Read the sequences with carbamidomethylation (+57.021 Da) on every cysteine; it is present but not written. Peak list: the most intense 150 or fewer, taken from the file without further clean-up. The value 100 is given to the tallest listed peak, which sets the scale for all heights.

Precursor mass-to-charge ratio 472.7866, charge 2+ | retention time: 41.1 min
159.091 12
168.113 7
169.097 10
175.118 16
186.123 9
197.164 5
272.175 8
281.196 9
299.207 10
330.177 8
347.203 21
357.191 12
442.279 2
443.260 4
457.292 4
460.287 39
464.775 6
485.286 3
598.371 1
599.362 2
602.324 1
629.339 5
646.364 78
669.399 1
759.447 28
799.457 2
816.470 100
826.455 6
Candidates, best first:
* KGIWLATR | near certain, 99%
Modifications: none
Formula: C44H73N13O10
Error: -1.8 ppm
Cleavages seen: 6 of 7
Taxon: Salmo salar
Precursor neutral mass: 943.559 Da
Fragment annotation:
W immonium: 159.091
b2-18: 168.113
b2-17: 169.097
y1: 175.118
b2: 186.123
b3-18: 281.196
b3: 299.207
y3-17: 330.177
y3: 347.203
internal GIW: 357.191
y4-18: 442.279
y4-17: 443.260
a4: 457.292
y4: 460.287
b4: 485.286
b5: 598.371
y5-17: 629.339
y5: 646.364
y6: 759.447
y7: 816.470

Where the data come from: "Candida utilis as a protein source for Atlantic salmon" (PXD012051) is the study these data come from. This sample is of Salmo salar origin. Conditions of this sample: material: blood plasma. Digestion: trypsin. Run on Q Exactive.